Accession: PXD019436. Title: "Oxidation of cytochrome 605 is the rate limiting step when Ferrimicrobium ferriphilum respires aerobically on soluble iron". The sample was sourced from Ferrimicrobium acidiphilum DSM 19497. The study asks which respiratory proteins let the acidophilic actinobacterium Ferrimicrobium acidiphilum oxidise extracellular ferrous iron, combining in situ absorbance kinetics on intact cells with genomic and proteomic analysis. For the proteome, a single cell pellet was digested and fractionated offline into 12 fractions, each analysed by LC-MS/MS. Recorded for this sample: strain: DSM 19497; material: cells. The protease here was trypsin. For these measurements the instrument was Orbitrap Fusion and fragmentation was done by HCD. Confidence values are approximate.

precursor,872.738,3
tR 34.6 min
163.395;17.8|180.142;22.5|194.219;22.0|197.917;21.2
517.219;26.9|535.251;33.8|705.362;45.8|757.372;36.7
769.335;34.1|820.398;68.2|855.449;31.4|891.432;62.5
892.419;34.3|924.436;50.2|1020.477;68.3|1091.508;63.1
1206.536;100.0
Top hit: LSGSSSSYPTTQTLDAQ[Deamidated]AN[Deamidated]GLC[Carbamidomethyl]LDK (good, 90%)
Chemical formula: C108H174N28O45S
Share of listed intensity explained: 71%
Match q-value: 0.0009
From protein: Septum formation-related domain-containing protein (FEAC_27440, A0A0D8FRB0)
Observed mass: 2615.192 Da
Residues whose order the peaks leave open: L1-Y8, P9-L14, G20-L21, C22-K25
Fragment matches:
* 535.251 = y(4)
* 705.362 = y(6)
* 769.335 = b(8)
* 820.398 = y(7)
* 891.432 = y(8)
* 924.436 = y(17) 2+
* 1020.477 = y(9)
* 1091.508 = y(10)
* 1206.536 = y(11)